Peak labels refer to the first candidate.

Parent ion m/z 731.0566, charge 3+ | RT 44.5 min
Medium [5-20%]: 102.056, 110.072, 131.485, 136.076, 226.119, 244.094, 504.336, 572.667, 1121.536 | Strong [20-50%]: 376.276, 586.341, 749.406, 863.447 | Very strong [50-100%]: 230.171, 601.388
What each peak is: 376.276 -> y1+, 504.336 -> y3+, 601.388 -> y4+, 586.341 -> b3+, 749.406 -> b4+, 863.447 -> b5+, 1121.536 -> b7+, 226.119 -> internal PGA, 244.094 -> internal NE, 102.056 -> E immonium, 136.076 -> Y immonium, 230.171 -> cleaved tag
Plausible peptides:
- (tmt)-NLEYNEEAVADIPGAK(tmt) | 90%
Modifications: a TMT 6/10/11-plex tag on the N-terminus and a TMT 6/10/11-plex tag on K16
Formula: C91[13C]8H157N21[15N]2O32
Monoisotopic mass: 2190.1574 Da
Error: -4.3 ppm
Bonds covered: 7 of 15
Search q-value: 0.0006
Neutral mass: 2190.148 Da
Cleavage: one end was not made by the enzyme

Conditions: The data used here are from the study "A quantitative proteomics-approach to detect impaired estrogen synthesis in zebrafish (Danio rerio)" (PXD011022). The sample derives from Danio rerio. The proteins underwent trypsin digestion. Mass spectrometer used: Q Exactive.